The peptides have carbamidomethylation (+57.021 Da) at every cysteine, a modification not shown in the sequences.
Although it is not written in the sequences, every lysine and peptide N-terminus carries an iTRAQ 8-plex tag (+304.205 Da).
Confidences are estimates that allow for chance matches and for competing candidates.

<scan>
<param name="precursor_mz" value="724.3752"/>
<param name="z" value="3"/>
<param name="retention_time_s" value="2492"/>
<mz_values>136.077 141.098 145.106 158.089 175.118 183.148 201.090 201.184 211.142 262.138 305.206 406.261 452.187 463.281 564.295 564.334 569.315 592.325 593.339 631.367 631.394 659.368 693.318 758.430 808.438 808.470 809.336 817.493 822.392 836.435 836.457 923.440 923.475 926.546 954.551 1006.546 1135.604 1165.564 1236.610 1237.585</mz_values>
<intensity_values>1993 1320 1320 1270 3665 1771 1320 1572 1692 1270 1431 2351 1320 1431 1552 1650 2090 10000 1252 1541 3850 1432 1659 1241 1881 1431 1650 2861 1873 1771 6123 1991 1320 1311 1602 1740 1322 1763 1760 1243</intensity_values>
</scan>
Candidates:
1. TGEPFVAELTEENFQR 0.99
Elemental formula: C89[13C]7H147N24[15N]O32
Explained intensity: 40%
Cleavages seen: 11 of 15
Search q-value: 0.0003
Source protein: ELKS/RAB6-interacting/CAST family member 1 (ERC1, A0ABI7XQU5)
Organism: Felis catus
Residues whose order the peaks leave open: P4-F5, T10-E11, N13-Q15
What each peak is:
- 175.118: y1
- 406.261: b1
- 463.281: b2
- 564.295: y4
- 564.334: a3
- 592.325: b3
- 693.318: y5
- 836.435: b5
- 923.440: y7
- 1006.546: b7
- 1135.604: b8
- 1165.564: y9
- 1236.610: y10

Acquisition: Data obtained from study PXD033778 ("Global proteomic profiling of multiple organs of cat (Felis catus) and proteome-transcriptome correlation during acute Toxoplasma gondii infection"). Sampled organism(s): Felis catus. Cleaved with trypsin. Run on TripleTOF 5600.